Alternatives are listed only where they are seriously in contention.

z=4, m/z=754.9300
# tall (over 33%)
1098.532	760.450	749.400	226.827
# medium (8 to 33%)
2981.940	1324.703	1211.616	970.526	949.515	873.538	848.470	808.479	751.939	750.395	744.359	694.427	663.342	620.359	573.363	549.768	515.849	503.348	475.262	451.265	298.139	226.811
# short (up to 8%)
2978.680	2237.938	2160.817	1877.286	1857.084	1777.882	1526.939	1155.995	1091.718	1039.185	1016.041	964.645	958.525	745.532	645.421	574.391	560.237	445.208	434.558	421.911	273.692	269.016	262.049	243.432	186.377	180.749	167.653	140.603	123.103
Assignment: (tmtpro)-VVAADILDNGELDLEDFK(tmtpro)K(tmtpro) (confidence 99%)
Elemental formula: C117[13C]21H225N25[15N]6O42
Mass error: -1.4 ppm
Explained intensity: 21%
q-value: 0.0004
Protein match: Cysteine desulfurase (csdB, Q6MRA3)
Residues: 144-162
Observed mass: 3015.691 Da
Fragment matches: 503.348 is b_2; 515.849 is y_3²⁺; 573.363 is y_4²⁺; 574.391 is b_3; 645.421 is b_4; 694.427 is y_6²⁺; 751.939 is y_7²⁺; 760.450 is b_5; 808.479 is y_8²⁺; 873.538 is b_6; 949.515 is y_11-H2O²⁺; 958.525 is y_11²⁺; 1016.041 is y_12²⁺
Further peaks fit a co-eluting peptide: (tmtpro)-SIDEVTPAEFDALLLPGGHSPDYLR/4 at m/z 754.90, with 451.265 is y_3; 620.359 is b_3; 663.342 is y_5; 749.400 is b_4; 848.470 is b_5; 1098.532 is y_10; 1211.616 is y_11; 1324.703 is y_12

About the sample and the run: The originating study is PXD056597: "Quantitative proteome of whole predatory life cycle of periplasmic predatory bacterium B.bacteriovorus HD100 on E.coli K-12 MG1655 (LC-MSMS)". Origin (species): Bdellovibrio bacteriovorus HD100. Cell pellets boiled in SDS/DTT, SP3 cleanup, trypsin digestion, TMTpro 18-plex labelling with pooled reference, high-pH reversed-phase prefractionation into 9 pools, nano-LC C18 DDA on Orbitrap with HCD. Recorded for this sample: strain: HD100 and K-12 MG1655; material: cell pellet; genotype: wild type; medium: Ca/HEPES buffer. The enzyme used for digestion was trypsin. Spectra were acquired on Orbitrap Fusion Lumos.